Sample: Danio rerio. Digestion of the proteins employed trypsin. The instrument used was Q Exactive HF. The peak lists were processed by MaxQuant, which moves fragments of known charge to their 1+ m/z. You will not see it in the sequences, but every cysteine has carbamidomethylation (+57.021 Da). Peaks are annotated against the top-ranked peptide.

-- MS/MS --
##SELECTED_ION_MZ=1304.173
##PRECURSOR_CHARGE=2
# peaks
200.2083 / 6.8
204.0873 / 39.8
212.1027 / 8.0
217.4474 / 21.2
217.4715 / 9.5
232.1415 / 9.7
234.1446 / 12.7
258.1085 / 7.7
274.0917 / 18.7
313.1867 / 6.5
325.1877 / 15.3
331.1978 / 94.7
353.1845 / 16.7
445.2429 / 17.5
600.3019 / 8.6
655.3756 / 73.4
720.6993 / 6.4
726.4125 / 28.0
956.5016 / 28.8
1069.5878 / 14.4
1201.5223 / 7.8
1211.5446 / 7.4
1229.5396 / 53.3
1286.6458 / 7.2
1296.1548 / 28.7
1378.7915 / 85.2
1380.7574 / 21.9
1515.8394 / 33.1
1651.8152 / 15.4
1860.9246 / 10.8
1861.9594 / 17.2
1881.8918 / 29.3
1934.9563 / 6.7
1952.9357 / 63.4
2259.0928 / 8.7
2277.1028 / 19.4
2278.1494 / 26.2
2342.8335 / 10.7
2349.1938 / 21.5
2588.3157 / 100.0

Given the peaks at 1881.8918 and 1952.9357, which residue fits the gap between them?
With a residue mass of 71.0371, alanine (A) matches the gap of 71.0439.

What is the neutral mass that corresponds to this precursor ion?
Applying (m/z − 1.00728) × 2 yields 2606.331 Da.

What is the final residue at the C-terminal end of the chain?
Lysine [K].

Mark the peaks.
  234.14 y2
  331.20 y3
  445.24 y4
  655.38 y6
  726.41 y7
  956.50 y9
  1069.59 y10
  1378.79 y13
  1515.84 y14
  258.11 b2
  600.30 b5
  1229.54 b10
  1651.82 b14
  1881.89 b16
  1952.94 b17
  2277.10 b20
  313.19 y3-H2O
  353.18 b3-H2O
  1211.54 b10-H2O
  1934.96 b17-H2O
  2259.09 b20-H2O
  212.10 int(NP)
  325.19 int(PLN)

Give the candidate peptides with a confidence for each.
EQLQTFSEEHPVLLTEAPLNPSK (prob. 0.99)

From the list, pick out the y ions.
y2, y3, y4, y6, y7, y9, y10, y13 and y14.

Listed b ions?
b2, b5, b10, b14, b16, b17 and b20.

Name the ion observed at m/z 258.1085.
The signal at m/z 258.1085 is annotated b2: the first 2 residues (EQ), charge 1+.